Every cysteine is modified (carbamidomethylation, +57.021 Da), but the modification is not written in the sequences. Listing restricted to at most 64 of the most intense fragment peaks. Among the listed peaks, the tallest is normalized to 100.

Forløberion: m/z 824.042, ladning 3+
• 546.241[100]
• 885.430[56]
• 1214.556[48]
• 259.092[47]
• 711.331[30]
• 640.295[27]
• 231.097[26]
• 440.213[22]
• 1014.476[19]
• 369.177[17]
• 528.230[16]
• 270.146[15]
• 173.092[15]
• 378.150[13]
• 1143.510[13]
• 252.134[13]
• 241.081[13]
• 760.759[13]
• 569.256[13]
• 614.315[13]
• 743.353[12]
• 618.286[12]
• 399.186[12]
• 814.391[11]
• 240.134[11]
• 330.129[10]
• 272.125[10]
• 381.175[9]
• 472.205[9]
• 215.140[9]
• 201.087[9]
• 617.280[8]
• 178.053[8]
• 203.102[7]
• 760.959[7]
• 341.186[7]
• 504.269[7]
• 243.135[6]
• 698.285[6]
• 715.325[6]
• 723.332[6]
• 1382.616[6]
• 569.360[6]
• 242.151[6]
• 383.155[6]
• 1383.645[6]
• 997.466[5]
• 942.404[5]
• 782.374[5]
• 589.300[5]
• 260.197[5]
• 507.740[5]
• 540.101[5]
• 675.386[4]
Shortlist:
#1 GAEKEVEAAEEAPAAEAEAAPATEE 90%
Modifications: none; Share of listed intensity explained: 69%; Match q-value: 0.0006; Protein: Small ribosomal subunit protein uS2 (rpsB, A5FJG9); Species: Flavobacterium johnsoniae; Precursor neutral mass: 2469.104 Da
Interpreted peaks: y(3) = 378.150; y(5) = 546.241; y(6) = 617.280; b(6) = 614.315; b(7) = 743.353; b(8) = 814.391; b(9) = 885.430; b(10) = 1014.476; b(10)^2 = 507.740; b(11) = 1143.510; b(12) = 1214.556; y(2)-18 = 259.092; y(5)-18 = 528.230; b(4)-17 = 369.177; b(8)-17^2 = 399.186; internal AT = 173.092; internal AE = 201.087; internal TE-28 = 203.102; internal TE = 231.097; internal APA = 240.134; internal PAT-18 = 252.134; internal PAT = 270.146; internal EAA = 272.125; internal AEE = 330.129; internal PAAEA = 440.213; internal PAAEAE = 569.256

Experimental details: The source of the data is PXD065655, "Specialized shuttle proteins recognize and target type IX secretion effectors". The sample derives from Flavobacterium johnsoniae. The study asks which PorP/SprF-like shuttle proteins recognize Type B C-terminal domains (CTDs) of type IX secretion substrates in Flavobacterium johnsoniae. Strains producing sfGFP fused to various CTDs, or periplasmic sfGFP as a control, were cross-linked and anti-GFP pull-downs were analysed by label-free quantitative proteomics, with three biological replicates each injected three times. The sample: strain: CJ1827 (streptomycin-resistant derivative of ATCC 17061); material: cell lysate; medium: Casitone Yeast Extract (CYE); extract: anti-GFP co-immunoprecipitation after DSSO cross-linking. Digestion was done with trypsin. Instrument for these spectra: Q Exactive Plus. Multiply charged fragments may be listed at their singly charged m/z, since the data were charge-deconvoluted.